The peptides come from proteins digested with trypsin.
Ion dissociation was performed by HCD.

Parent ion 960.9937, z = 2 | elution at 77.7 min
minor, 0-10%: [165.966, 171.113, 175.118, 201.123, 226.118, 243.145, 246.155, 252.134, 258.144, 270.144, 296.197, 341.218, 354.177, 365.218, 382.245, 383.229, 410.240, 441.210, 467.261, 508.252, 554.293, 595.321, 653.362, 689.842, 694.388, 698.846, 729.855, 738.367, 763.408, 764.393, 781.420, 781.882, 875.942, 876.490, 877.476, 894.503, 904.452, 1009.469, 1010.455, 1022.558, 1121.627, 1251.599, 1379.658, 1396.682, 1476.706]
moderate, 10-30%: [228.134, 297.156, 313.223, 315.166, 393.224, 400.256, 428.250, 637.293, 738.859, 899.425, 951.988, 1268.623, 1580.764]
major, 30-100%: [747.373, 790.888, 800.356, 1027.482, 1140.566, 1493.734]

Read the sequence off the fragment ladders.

Precursor at m/z 960.9937 and 2+, hence neutral mass 1919.973 Da.

y ions read from the C-terminal end; the starting point is water plus a proton (19.018):
y1 175.118: +156.100 = R
y2 246.155: +71.037 = A
y3 393.224: +147.069 = F
y4 508.252: +115.028 = D
y5 637.293: +129.041 = E
y6 800.356: +163.063 = Y
y7 899.425: +99.069 = V
y8 1027.482: +128.057 = Q
y9 1140.566: +113.084 = L/I
y10 1268.623: +128.057 = Q
y11 1396.682: +128.059 = Q
y12 1493.734: +97.052 = P
y13 1580.764: +87.030 = S
From the final y ion to the whole peptide (MH+): 340.22 = an unresolved gap

b ladder, starting at 1.007 for a proton, read from the N-terminus:
b2 171.113: +170.106 = maybe A + V, or G + L/I; order not shown
b3 228.134: +57.021 = G
b4 341.218: +113.084 = L/I
b5 428.250: +87.032 = S
b7 653.362: +225.112 = maybe P + Q; order not shown
b8 781.420: +128.058 = Q
b9 894.503: +113.083 = L/I
b10 1022.558: +128.055 = Q
b11 1121.627: +99.069 = V

Reading, N- to C-terminus: <170.106>GLSPQQLQVYEDFAR (unresolved stretches are given as masses). L is written for L/I.

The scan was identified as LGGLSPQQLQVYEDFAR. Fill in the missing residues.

LG weighs 170.106, for the gap of 170.106.
Total: 1919.974 Da calculated, 1919.973 Da from the precursor.

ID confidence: 99%
Fragment matches:
171.113 b2
175.118 y1
201.123 internal LS
226.118 internal PQ
228.134 b3
246.155 y2
258.144 internal GLS
313.223 a4
315.166 internal GGLS
341.218 b4
354.177 internal PQQ
393.224 y3
400.256 a5
410.240 b5-H2O
428.250 b5
441.210 internal SPQQ
467.261 internal PQQL
508.252 y4
595.321 internal PQQLQ
637.293 y5
653.362 b7
689.842 y11-H2O 2+
694.388 internal PQQLQV
698.846 y11 2+
738.367 y12-H2O 2+
738.859 y12-NH3 2+
747.373 y12 2+
763.408 b8-H2O
764.393 b8-NH3
781.420 b8
781.882 y13-H2O 2+
790.888 y13 2+
800.356 y6
875.942 y15 2+
876.490 b9-H2O
877.476 b9-NH3
894.503 b9
899.425 y7
904.452 y16 2+
951.988 p-H2O 2+
1009.469 y8-H2O
1010.455 y8-NH3
1022.558 b10
1027.482 y8
1121.627 b11
1140.566 y9
1251.599 y10-NH3
1268.623 y10
1379.658 y11-NH3
1396.682 y11
1476.706 y12-NH3
1493.734 y12
1580.764 y13